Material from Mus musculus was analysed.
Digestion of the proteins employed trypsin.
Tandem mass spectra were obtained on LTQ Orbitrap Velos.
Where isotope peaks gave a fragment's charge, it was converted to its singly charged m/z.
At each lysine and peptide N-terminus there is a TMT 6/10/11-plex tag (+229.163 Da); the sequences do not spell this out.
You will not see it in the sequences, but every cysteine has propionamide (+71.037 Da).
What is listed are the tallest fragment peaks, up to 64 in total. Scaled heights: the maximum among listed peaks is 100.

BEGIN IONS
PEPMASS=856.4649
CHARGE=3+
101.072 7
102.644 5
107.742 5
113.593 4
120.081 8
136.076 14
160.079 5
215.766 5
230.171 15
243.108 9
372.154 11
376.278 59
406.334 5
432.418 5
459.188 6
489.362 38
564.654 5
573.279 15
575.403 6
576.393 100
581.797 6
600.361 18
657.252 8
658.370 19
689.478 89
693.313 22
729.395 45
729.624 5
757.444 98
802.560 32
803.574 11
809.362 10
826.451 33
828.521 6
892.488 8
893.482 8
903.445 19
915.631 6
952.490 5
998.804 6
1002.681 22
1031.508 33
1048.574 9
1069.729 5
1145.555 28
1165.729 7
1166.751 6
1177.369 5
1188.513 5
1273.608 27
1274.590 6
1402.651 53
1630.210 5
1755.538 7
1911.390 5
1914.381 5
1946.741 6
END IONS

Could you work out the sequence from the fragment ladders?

From precursor m/z 856.4649 and charge 3+, the neutral mass comes to 2566.373 Da.

The y-ion series, read from the C-terminus, with a start of 19.018 (water plus a proton):
y1 376.278: +357.260 = K(+229.16)
y2 489.362: +113.084 = L/I
y3 576.393: +87.031 = S
y4 689.478: +113.085 = L/I
y5 802.560: +113.082 = L/I
y7 1002.681: +200.121 = a gap that fits L/I + S, or T + V (order open)
y8 1165.729: +163.048 = Y
From the last y ion to the intact peptide (MH+): 1401.65 = an open gap

Reading from the N-terminal end, the b series starts at a proton (1.007):
b 600.361: +599.354 = an open gap
b 729.395: +129.034 = E
b 903.445: +174.050 = C(+71.04)
b 1031.508: +128.063 = Q
b 1145.555: +114.047 = N
b 1273.608: +128.053 = Q
b 1402.651: +129.043 = E

So far the sequence reads <599.354>ECQNQEY<200.121>LLSLK, with masses in place of the unread parts. L stands for leucine or isoleucine, which have the same mass.

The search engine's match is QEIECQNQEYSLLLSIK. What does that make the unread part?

599.354 Da is [TMT6plex]-QEI, whose residues add up to 599.348.
200.121 Da is SL, whose residues add up to 200.116.
Peptide mass: 2566.372 Da (calculated).

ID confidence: 99%
Fragment ions:
mz,ion
376.278,y1
489.362,y2
576.393,y3
689.478,y4
802.560,y5
1002.681,y7
1165.729,y8
600.361,b3
729.395,b4
903.445,b5
1031.508,b6
1145.555,b7
1273.608,b8
1402.651,b9
243.108,int QN
372.154,int NQE
101.072,Imm-Q
136.076,Imm-Y
230.171,whole tag